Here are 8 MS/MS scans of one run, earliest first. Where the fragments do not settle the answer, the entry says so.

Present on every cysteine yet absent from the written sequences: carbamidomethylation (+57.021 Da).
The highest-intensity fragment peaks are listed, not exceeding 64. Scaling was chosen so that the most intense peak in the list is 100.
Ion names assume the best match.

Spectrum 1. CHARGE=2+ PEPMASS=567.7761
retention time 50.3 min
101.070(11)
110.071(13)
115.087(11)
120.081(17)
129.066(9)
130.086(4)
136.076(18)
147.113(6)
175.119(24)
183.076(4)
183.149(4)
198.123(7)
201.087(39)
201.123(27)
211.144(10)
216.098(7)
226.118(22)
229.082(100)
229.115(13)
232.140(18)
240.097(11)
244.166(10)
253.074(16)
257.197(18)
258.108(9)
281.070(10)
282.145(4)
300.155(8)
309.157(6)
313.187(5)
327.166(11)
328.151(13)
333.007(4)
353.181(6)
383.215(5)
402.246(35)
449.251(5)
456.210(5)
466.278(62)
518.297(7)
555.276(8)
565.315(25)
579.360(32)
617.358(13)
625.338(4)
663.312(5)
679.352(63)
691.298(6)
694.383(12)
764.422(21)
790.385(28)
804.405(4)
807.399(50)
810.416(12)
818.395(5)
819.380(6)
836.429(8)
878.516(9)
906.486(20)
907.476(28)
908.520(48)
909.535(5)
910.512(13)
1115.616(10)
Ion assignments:
y1 +R	175.119
y2 +G	232.140
y4 +GI	402.246
y5 +Y	565.315
y6 +N	679.352
y8 +VQ	906.486
b2 +[Delta:H(2)C(2)]-SD	229.082
b3 +V	328.151
b4 +Q	456.210
y7-17	790.385
a2	201.087
a3	300.155
imm(Q)	101.070
imm(Y)	136.076
Top hit: [Delta:H(2)C(2)]-SDVQNYGIGR (85%)
Mass error: -7.8 ppm
Explained intensity: 39%
Cleavages seen: 7 of 9

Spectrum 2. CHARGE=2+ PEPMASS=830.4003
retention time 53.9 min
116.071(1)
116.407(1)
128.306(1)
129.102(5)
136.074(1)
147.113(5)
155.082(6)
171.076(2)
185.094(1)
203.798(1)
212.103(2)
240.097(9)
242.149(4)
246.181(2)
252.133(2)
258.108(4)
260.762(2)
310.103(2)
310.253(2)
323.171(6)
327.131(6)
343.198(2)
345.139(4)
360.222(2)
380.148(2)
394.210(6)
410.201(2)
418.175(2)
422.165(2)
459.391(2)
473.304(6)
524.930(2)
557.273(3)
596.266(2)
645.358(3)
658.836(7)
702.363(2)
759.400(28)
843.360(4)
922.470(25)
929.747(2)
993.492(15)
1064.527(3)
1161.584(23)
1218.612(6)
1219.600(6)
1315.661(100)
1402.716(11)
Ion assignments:
y1 +K	147.113
y2 +V	246.181
y3 +N	360.222
y4 +I	473.304
y6 +GD	645.358
y8 +GG	759.400
y9 +Y	922.470
y10 +A	993.492
y11 +A	1064.527
y12 +P	1161.584
y13 +G	1218.612
y14 +P	1315.661
y15 +S	1402.716
b2 +[Acetyl]-TN	258.108
b3 +S	345.139
b6 +PGP	596.266
y1-18	129.102
y3-17	343.198
b2-18	240.097
b3-18	327.131
a1	116.071
PG internal	155.082
SP internal	185.094
PGP internal	252.133
PGPA internal	323.171
PGPAA internal	394.210
PGPAAY internal	557.273
imm(Y)	136.074
Top hit: [Acetyl]-TNSPGPAAYGGGDINVK (85%)
Formula: C71H110N20O26
Mass error: -2.4 ppm
Explained intensity: 86%
Cleavages seen: 13 of 16

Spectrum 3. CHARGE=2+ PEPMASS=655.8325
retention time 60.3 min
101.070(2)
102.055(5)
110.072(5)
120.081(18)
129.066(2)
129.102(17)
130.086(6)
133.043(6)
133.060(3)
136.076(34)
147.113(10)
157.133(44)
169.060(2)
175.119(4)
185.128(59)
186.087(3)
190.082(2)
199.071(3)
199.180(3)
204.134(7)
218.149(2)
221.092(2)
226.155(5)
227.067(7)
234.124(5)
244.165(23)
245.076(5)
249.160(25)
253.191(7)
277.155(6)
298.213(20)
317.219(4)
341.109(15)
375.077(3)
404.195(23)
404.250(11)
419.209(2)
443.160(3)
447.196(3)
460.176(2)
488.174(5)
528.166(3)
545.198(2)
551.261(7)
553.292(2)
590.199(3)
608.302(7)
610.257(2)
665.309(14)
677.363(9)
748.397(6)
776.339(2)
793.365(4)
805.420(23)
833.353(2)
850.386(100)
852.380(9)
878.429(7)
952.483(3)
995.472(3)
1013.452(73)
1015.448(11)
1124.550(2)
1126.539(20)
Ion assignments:
y1 +K	147.113
y2 +P	244.165
y3 +C	404.195
y4 +F	551.261
y5 +N	665.309
y6 +Q	793.365
y7 +G	850.386
y8 +Y	1013.452
y9 +L	1126.539
b2 +AL	185.128
b3 +L	298.213
y1-18	129.102
y1-17	130.086
y2-18	226.155
y6-17	776.339
y7-17	833.353
a2	157.133
GQ internal	186.087
YG internal	221.092
LY-28 internal	249.160
LY internal	277.155
GQNF internal	447.196
imm(Q)	101.070
imm(F)	120.081
imm(C(cam))	133.043
imm(Y)	136.076
Top hit: ALLYGQNFCPK (99%)
Formula: C60H91N15O16S
Mass error: +1.2 ppm
Explained intensity: 73%
Cleavages seen: 9 of 10

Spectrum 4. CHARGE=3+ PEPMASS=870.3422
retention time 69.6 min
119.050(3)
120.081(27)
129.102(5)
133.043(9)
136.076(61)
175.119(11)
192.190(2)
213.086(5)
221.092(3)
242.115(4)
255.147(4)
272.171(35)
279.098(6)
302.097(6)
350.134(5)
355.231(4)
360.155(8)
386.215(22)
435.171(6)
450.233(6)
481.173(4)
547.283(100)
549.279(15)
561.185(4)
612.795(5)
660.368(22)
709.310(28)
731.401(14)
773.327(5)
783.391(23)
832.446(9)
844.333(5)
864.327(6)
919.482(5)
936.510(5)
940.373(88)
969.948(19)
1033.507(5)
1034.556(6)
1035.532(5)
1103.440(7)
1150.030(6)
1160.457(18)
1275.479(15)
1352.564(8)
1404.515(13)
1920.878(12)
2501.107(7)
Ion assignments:
y1 +R	175.119
y2 +P	272.171
y3 +N	386.215
y4 +Y	549.279
y5 +C	709.310
y6^2 +C	435.171
y7 +A	940.373
y8 +Y	1103.440
y9 +G	1160.457
y10 +D	1275.479
y11 +E	1404.515
y14^2 +PSV	844.333
b2 +YD	279.098
b3 +A	350.134
b7	864.327
y2-17	255.147
GY internal	221.092
GPS internal	242.115
EDG internal	302.097
DAFM[Oxidation] internal	481.173
imm(F)	120.081
imm(C(cam))	133.043
imm(Y)	136.076
Top hit: YDAFM[Oxidation]GYGPSVEDGYACCYNPR selected as M+1 (99%)
Formula: C113H154N28O38S3
Explained intensity: 58%
Cleavages seen: 15 of 21

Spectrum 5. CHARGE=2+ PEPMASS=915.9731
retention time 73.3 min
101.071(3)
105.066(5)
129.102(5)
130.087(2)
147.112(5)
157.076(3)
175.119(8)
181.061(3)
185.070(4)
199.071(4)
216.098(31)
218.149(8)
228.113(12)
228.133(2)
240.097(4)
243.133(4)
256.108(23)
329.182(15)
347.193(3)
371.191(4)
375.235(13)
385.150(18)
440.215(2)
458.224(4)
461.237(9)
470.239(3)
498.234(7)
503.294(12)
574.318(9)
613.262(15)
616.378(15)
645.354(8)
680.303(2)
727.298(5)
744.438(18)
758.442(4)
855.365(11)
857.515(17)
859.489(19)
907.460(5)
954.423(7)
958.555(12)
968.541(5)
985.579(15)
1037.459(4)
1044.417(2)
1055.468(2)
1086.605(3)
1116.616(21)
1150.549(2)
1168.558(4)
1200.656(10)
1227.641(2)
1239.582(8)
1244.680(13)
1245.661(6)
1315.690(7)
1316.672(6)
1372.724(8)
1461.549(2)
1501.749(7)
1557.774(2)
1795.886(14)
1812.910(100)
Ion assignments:
y1 +R	175.119
y3 +SL	375.235
y4 +Q	503.294
y5 +L	616.378
y6 +Q	744.438
y7 +L	857.515
y8 +Q	985.579
y9 +M	1116.616
y10 +Q	1244.680
y11 +Q	1372.724
b2 +SQ	216.098
b3 +L	329.182
b4 +E	458.224
y10-17	1227.641
b2-17	199.071
b4-18	440.215
QLE internal	371.191
imm(Q)	101.071
Top hit: SQLEQQMQLQLQSLR selected as M+1 (70%); or SQLEQ[Deamidated]QMQLQLQSLR (10%); or SQLEQQ[Deamidated]MQLQLQSLR (10%)

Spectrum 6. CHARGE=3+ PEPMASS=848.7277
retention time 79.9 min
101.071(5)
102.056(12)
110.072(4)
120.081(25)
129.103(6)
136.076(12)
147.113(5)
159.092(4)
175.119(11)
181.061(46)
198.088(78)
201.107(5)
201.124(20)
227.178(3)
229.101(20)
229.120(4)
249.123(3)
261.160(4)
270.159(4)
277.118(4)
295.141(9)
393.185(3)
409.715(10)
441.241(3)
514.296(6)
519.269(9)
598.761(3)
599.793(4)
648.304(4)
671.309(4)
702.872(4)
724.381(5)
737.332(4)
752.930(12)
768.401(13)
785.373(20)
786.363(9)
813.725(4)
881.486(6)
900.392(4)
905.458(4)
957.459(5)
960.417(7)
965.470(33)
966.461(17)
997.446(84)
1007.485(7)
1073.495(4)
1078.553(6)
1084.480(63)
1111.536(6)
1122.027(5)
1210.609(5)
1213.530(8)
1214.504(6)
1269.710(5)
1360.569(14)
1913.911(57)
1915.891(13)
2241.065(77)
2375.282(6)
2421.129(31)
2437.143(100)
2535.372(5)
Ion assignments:
y1 +R	175.119
y4 +PEL	514.296
y8	960.417
y9 +I	1073.495
b5^2	270.159
b7 +DN	768.401
b10 +DDI	1111.536
b11 +V	1210.609
b5-18^2	261.160
imm(E)	102.056
Top hit: KALPEDNDDIVEMIDSEDPELR selected as M+1 (50%)

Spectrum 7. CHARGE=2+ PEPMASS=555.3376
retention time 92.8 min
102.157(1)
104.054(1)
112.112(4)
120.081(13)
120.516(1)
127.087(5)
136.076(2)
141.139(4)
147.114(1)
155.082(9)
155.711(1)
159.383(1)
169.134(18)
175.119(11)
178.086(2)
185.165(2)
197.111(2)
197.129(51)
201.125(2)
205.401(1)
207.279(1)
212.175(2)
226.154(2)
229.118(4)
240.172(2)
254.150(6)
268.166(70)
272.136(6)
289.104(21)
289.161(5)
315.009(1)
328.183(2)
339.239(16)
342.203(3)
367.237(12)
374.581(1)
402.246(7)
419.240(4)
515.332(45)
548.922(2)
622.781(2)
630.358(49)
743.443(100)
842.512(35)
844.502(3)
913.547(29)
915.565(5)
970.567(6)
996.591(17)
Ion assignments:
y1 +R	175.119
y2 +N	289.161
y3 +L	402.246
y4 +L	515.332
y5 +D	630.358
y6 +L	743.443
y7 +V	842.512
y8 +A	913.547
y9 +G	970.567
b2 +[Delta:H(2)C(2)]-IG	197.129
b3 +A	268.166
b4 +V	367.237
y2-17	272.136
a1	112.112
a2	169.134
a3	240.172
a4	339.239
LD-28 internal	201.125
LD internal	229.118
LDL internal	342.203
Top hit: [Delta:H(2)C(2)]-IGAVLDLLNR (85%)
Mass error: +0.2 ppm
Explained intensity: 80%
Cleavages seen: 9 of 9

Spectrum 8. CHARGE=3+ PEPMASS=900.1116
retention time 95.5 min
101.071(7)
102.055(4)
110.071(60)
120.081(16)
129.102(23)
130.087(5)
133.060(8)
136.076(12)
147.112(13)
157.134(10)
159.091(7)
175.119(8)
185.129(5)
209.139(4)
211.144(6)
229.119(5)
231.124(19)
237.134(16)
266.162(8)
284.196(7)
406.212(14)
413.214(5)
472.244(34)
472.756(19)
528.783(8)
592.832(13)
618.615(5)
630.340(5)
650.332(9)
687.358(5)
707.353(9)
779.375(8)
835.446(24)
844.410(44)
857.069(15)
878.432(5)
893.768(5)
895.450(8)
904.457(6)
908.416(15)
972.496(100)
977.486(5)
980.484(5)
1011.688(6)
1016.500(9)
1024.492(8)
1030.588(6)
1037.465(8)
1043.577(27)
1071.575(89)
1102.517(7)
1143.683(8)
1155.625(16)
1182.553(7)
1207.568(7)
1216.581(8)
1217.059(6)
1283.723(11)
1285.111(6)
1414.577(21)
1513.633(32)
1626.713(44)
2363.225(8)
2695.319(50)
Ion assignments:
y1 +K	147.112
y3 +CV	406.212
y5 +IM	650.332
y6 +E	779.375
y7 +E	908.416
y8 +E	1037.465
y11 +DDF	1414.577
y12 +V	1513.633
y13 +I	1626.713
y18^2	1102.517
y20^2 +VE	1216.581
y21^2 +H	1285.111
y21^3	857.069
b2 +KH	266.162
b7	835.446
b8 +H	972.496
b9 +V	1071.575
b10^2 +I	592.832
b11 +V	1283.723
b15^2	895.450
b17^2 +EE	1024.492
y1-18	129.102
y1-17	130.087
y20-18^2	1207.568
a9	1043.577
p-18^3	893.768
HV-28 internal	209.139
PL internal	211.144
VE internal	229.119
HV internal	237.134
imm(E)	102.055
imm(H)	110.071
imm(F)	120.081
Top hit: KHVEPLMHVIVDDFEEEIMCVK selected as M+1 (99%)
Formula: C119H189N29O36S3
Explained intensity: 64%
Cleavages seen: 14 of 21

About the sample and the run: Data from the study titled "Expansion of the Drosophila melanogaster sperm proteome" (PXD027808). Sampled organism(s): Drosophila melanogaster. Sperm in LDS buffer with reducing agent, 1D SDS-PAGE, in-gel trypsin digestion; nano C18 EASY-spray column, 120 min acetonitrile gradient; Q Exactive, data-dependent Top 20 MS/MS. Experimental condition: strain: w1118; material: sperm from seminal vesicles; time: 7 days old; medium: cornmeal medium. Cleavage enzyme: trypsin. Which instrument? Q Exactive.